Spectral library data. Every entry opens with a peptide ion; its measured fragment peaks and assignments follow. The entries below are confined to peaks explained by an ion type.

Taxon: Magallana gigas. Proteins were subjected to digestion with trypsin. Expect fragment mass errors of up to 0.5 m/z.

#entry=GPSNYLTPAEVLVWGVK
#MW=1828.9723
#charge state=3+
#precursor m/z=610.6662
* 285.20 13 "y(3)-H2O"
* 303.31 18 "y(3)"
* 400.90 20 "y(7)++"
* 489.31 52 "y(4)"
* 490.25 15 "y(4) iso1"
* 549.50 98 "y(10)++"
* 565.43 58 "b(11)++"
* 588.36 91 "y(5)"
* 589.32 26 "y(5) iso1"
* 599.70 41 "y(11)++"
* 622.01 35 "b(12)++"
* 632.35 35 "b(6)"
* 671.52 68 "b(13)++"
* 701.48 62 "y(6)"
* 702.45 26 "y(6) iso1"
* 715.37 14 "b(7)-H2O"
* 733.38 34 "b(7)"
* 734.49 12 "b(7) iso1"
* 764.62 47 "b(14)++"
* 793.11 73 "b(15)++"
* 800.54 27 "y(7)"
* 842.62 100 "b(16)++"
* 1030.44 33 "b(10)"
* 1031.45 16 "b(10) iso1"
* 1129.50 23 "b(11)"
* 1130.53 13 "b(11) iso1"
ID confidence: 0.99

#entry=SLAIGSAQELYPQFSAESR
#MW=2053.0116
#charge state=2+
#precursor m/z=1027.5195
* 549.24 4 "y(5)"
* 696.41 5 "y(6)"
* 710.43 2 "b(8)-H2O"
* 728.44 2 "b(8)"
* 835.51 3 "y(15)++"
* 839.38 6 "b(9)-H2O"
* 857.50 5 "b(9)"
* 921.42 100 "y(8)"
* 922.41 43 "y(8) iso1"
* 927.61 6 "y(17)++"
* 952.48 9 "b(10)-H2O"
* 970.47 14 "b(10)"
* 971.50 6 "b(10) iso1"
* 1084.47 36 "y(9)"
* 1085.45 18 "y(9) iso1"
* 1105.63 3 "a(11)"
* 1115.54 16 "b(11)-H2O"
* 1133.52 23 "b(11)"
* 1134.53 12 "b(11) iso1"
* 1197.54 10 "y(10)"
* 1198.59 6 "y(10) iso1"
* 1326.58 6 "y(11)"
* 1327.60 5 "y(11) iso1"
* 1358.67 2 "b(13)"
* 1454.65 5 "y(12)"
* 1455.67 5 "y(12) iso1"
* 1505.76 4 "b(14)"
* 1506.82 2 "b(14) iso1"
* 1669.84 2 "y(15)"
* 1670.76 2 "y(15) iso1"
ID confidence: 0.90